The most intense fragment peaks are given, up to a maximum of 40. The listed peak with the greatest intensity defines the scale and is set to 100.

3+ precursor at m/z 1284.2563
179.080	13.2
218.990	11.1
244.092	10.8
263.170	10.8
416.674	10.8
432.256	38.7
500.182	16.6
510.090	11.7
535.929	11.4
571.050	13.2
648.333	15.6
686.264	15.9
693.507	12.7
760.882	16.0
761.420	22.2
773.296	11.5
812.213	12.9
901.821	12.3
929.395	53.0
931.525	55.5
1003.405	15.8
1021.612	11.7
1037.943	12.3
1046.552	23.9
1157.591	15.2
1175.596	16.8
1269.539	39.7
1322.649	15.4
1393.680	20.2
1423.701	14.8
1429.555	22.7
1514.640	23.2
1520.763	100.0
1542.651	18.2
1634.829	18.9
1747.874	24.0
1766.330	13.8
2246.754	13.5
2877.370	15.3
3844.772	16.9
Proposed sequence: C[+39.9949]LGGEWSRPQDC[+57.0215]ISTNC[+57.0215]VNLPTFEDAVLTDREK (0.70)
Peaks accounted for:
- 244.092: internal-QD
- 432.256: y3
- 500.182: b5
- 648.333: y5
- 686.264: b6
- 760.882: y13 2+
- 761.420: y6
- 773.296: b7
- 929.395: b8
- 931.525: y8
- 1046.552: y9
- 1157.591: y10-H2O
- 1175.596: y10
- 1269.539: b11
- 1322.649: y11
- 1423.701: y12
- 1429.555: b12
- 1520.763: y13
- 1542.651: b13
- 1747.874: y15

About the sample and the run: The enzyme used for digestion was trypsin. Acquisition was done on Q Exactive.